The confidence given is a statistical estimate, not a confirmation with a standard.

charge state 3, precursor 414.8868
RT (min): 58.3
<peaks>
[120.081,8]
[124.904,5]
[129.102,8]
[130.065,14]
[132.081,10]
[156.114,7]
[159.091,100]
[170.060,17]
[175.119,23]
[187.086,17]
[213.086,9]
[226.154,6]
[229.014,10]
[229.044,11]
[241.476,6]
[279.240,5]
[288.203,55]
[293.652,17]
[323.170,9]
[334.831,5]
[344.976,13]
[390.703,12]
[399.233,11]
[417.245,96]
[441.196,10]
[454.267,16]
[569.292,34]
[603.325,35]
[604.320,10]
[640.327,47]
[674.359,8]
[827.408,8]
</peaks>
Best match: KPDIDAWELR (confident, 99%)
Chemical formula: C56H87N15O17
Precursor error: -1.5 ppm
Cleavages seen: 7 of 9
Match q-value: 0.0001
Protein: Cytochrome c oxidase subunit 5A, mitochondrial (COX5A, P20674)
Location: 62-71
Observed mass: 1241.639 Da
Annotation: 175.119 y1, 288.203 y2, 417.245 y3, 603.325 y4, 674.359 y5, 226.154 b2, 454.267 b4, 569.292 b5, 640.327 b6, 399.233 y3-H2O, 293.652 y4-NH3 2+, 323.170 b3-H2O, 213.086 int(PD), 441.196 int(PDID), 159.091 imm. W

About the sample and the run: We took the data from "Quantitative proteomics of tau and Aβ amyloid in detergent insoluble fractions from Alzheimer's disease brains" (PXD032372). Species sampled: Homo sapiens. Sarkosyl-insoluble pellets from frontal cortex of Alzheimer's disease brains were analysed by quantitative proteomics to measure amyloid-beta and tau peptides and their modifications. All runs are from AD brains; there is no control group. Sample conditions: material: frontal cortex; clinical group: Alzheimer's disease. Digestion of the proteins employed Lys-N. Fragment spectra were generated by HCD and measured on Orbitrap Eclipse.